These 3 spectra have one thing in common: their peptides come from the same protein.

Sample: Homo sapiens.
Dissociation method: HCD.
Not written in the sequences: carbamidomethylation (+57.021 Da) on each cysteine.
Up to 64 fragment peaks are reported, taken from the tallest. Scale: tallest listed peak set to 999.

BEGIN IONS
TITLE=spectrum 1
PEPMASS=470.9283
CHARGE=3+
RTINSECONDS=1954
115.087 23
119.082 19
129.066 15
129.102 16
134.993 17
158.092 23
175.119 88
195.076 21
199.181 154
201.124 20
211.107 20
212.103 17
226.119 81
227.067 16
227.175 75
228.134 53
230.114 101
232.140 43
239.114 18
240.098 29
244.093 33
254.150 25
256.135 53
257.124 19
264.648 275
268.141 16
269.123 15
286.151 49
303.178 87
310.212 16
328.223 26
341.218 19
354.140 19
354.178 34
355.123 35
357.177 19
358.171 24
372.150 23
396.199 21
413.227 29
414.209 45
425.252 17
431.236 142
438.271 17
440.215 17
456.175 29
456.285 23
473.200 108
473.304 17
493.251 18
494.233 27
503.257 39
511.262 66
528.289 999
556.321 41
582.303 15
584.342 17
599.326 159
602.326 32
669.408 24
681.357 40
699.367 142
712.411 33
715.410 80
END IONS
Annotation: 175.119 is y1 +R; 303.178 is y2 +Q; 431.236 is y3 +Q; 528.289 is y4 +P; 264.648 is y4 2+; 599.326 is y5 +A; 712.411 is y6 +L; 227.175 is b2 +LI; 328.223 is b3 +T; 456.285 is b4 +Q; 584.342 is b5 +Q; 699.367 is b6 +D; 158.092 is y1-NH3; 286.151 is y2-NH3; 413.227 is y3-H2O; 414.209 is y3-NH3; 511.262 is y4-NH3; 256.135 is y4-NH3 2+; 582.303 is y5-NH3; 310.212 is b3-H2O; 438.271 is b4-H2O; 681.357 is b6-H2O; 199.181 is a2; 212.103 is internal-TQ-H2O; 226.119 is internal-PQ; 230.114 is internal-TQ; 244.093 is internal-QD; 257.124 is internal-QQ; 354.178 is internal-PQQ; 357.177 is internal-QDL; 358.171 is internal-TQQ; 372.150 is internal-QQD; 473.200 is internal-TQQD
Proposed sequence: LITQQDLAPQQR, probability 99%

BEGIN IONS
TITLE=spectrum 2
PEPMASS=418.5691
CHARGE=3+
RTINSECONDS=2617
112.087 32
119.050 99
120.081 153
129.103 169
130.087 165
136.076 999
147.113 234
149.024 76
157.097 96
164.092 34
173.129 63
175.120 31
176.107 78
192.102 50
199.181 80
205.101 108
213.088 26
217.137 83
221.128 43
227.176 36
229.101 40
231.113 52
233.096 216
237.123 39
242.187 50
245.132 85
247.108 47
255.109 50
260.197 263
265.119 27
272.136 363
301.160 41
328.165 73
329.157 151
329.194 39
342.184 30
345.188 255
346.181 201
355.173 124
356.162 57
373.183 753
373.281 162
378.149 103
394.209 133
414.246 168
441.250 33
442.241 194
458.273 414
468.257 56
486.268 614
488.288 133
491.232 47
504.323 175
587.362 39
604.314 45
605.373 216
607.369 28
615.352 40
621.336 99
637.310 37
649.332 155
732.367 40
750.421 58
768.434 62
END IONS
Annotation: 147.113 is y1 +K; 260.197 is y2 +I; 373.281 is y3 +L; 504.323 is y4 +M; 605.373 is y5 +T; 768.434 is y6 +Y; 272.136 is b2 +RD; 373.183 is b3 +T; 486.268 is b4 +L; 649.332 is b5 +Y; 129.103 is y1-H2O; 130.087 is y1-NH3; 242.187 is y2-H2O; 587.362 is y5-H2O; 750.421 is y6-H2O; 255.109 is b2-NH3; 355.173 is b3-H2O; 468.257 is b4-H2O; 732.367 is b6-H2O; 345.188 is a3; 458.273 is a4; 621.336 is a5; 199.181 is internal-LI-CO; 205.101 is internal-TM-CO; 217.137 is internal-ML-CO; 227.176 is internal-LI; 233.096 is internal-TM; 237.123 is internal-YT-CO; 245.132 is internal-ML; 247.108 is internal-YT-H2O; 265.119 is internal-YT; 346.181 is internal-TML; 112.087 is immonium R-NH3; 136.076 is immonium Y
Proposed sequence: RDTLYTMLIK, probability 99%

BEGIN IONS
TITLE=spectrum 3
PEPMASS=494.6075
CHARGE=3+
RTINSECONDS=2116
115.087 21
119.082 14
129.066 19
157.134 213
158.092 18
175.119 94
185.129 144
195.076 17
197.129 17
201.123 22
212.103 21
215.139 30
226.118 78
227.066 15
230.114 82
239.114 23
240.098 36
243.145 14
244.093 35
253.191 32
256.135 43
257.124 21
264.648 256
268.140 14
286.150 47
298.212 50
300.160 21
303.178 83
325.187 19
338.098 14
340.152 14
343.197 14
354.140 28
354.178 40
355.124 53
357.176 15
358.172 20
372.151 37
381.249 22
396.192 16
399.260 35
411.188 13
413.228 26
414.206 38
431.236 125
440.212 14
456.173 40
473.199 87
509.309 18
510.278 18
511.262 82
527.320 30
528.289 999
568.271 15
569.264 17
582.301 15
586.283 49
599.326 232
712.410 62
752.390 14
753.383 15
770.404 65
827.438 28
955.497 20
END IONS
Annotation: 175.119 is y1 +R; 303.178 is y2 +Q; 431.236 is y3 +Q; 528.289 is y4 +P; 264.648 is y4 2+; 599.326 is y5 +A; 712.410 is y6 +L; 827.438 is y7 +D; 955.497 is y8 +Q; 185.129 is b2 +AL; 298.212 is b3 +I; 399.260 is b4 +T; 527.320 is b5 +Q; 770.404 is b7 +QD; 158.092 is y1-NH3; 286.150 is y2-NH3; 413.228 is y3-H2O; 414.206 is y3-NH3; 510.278 is y4-H2O; 511.262 is y4-NH3; 256.135 is y4-NH3 2+; 582.301 is y5-NH3; 381.249 is b4-H2O; 509.309 is b5-H2O; 752.390 is b7-H2O; 753.383 is b7-NH3; 157.134 is a2; 197.129 is internal-IT-H2O; 212.103 is internal-TQ-H2O; 215.139 is internal-IT; 226.118 is internal-PQ; 230.114 is internal-TQ; 244.093 is internal-QD; 257.124 is internal-QQ; 325.187 is internal-ITQ-H2O; 343.197 is internal-ITQ; 354.178 is internal-PQQ; 357.176 is internal-QDL; 358.172 is internal-TQQ; 372.151 is internal-QQD; 473.199 is internal-TQQD
Proposed sequence: ALITQQDLAPQQR, probability 99%

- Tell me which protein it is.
  Tumor necrosis factor receptor superfamily member 10B (TNFRSF10B, O14763).

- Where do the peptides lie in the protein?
  ALITQQDLAPQQR (54-66), LITQQDLAPQQR (55-66), RDTLYTMLIK (379-388).

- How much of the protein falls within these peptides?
  23 of 440 residues (5%).